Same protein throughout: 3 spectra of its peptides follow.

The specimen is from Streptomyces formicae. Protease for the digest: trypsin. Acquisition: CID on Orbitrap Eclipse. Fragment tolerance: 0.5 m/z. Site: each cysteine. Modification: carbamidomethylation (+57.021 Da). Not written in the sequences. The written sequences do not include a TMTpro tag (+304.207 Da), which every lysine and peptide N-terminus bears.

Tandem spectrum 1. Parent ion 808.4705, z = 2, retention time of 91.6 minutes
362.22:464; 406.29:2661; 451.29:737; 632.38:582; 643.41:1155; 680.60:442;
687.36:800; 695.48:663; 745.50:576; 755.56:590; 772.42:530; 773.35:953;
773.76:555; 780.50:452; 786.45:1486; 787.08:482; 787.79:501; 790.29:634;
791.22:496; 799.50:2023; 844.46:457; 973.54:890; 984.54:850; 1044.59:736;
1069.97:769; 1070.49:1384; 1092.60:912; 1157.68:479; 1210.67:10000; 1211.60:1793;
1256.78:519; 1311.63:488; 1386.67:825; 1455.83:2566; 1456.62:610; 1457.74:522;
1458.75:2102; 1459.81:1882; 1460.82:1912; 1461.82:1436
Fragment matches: 643.41 is y7, 772.42 is y8 +E, 984.54 is y10 +LV, 1210.67 is y12 +PE, 406.29 is b1 +T, 632.38 is b3 +PE, 745.50 is b4 +L, 844.46 is b5 +V, 973.54 is b6 +E, 1044.59 is b7 +A, 1157.68 is b8 +L, 1256.78 is b9 +V, 799.50 is precursor-H2O^2, 1211.60 is y12 isotope
Proposed peptide: TPELVEALVGGAR - firm

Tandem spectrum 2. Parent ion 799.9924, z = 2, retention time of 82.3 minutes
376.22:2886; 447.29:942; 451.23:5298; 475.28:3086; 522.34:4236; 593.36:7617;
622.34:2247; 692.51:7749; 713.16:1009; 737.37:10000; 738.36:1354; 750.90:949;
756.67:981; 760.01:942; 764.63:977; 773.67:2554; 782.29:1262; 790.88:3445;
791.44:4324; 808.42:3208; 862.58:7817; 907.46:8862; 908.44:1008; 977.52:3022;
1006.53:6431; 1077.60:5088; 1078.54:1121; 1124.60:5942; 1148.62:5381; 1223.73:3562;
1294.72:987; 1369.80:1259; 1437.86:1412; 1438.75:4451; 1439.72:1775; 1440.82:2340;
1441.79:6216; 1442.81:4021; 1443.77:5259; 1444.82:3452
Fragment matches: 451.23 is y1 +K, 522.34 is y2 +A, 593.36 is y3 +A, 692.51 is y4 +V, 862.58 is y6 +AV, 977.52 is y7 +D, 1124.60 is y8 +F, 1223.73 is y9 +V, 376.22 is b1 +A, 475.28 is b2 +V, 622.34 is b3 +F, 737.37 is b4 +D, 808.42 is b5 +A, 907.46 is b6 +V, 1006.53 is b7 +V, 1077.60 is b8 +A, 1148.62 is b9 +A, 447.29 is a2, 790.88 is precursor-H2O^2, 738.36 is b4 isotope, 908.44 is b6 isotope, 1078.54 is b8 isotope
Proposed peptide: AVFDAVVAAK - firm

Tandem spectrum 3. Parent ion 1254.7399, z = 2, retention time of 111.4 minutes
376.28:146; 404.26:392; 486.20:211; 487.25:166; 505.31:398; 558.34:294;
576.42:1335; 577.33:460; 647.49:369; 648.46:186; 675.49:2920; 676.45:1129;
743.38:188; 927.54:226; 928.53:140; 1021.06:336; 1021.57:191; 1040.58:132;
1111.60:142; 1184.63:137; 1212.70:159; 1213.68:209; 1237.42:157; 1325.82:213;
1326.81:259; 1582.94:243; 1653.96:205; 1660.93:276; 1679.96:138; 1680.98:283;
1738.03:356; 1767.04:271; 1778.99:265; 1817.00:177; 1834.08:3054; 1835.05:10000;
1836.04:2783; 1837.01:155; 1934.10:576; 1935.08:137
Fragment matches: 486.20 is y4, 743.38 is y7 +SGL, 927.54 is y9 +AL, 1040.58 is y10 +L, 1212.70 is y12 +TA, 1325.82 is y13 +L, 1582.94 is y16 +SAV, 1679.96 is y17 +P, 1834.08 is y19 +PG, 404.26 is b1 +V, 505.31 is b2 +T, 576.42 is b3 +A, 675.49 is b4 +V, 1817.00 is y19-NH3, 558.34 is b3-H2O, 1835.05 is b17-H2O, 376.28 is a1, 647.49 is a4, 1738.03 is a16, 577.33 is b3 isotope, 676.45 is b4 isotope, 928.53 is y9 isotope, 1836.04 is b17-H2O isotope
Proposed peptide: VTAVPGPSAVLTALALSGLPVDR - firm

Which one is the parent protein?
Ribosomal RNA small subunit methyltransferase I (rsmI, A0A291Q9S1).

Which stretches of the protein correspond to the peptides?
TPELVEALVGGAR (73-85), VTAVPGPSAVLTALALSGLPVDR (115-137), AVFDAVVAAK (275-284).

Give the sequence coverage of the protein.
They account for 46 of the protein's 298 residues (15%).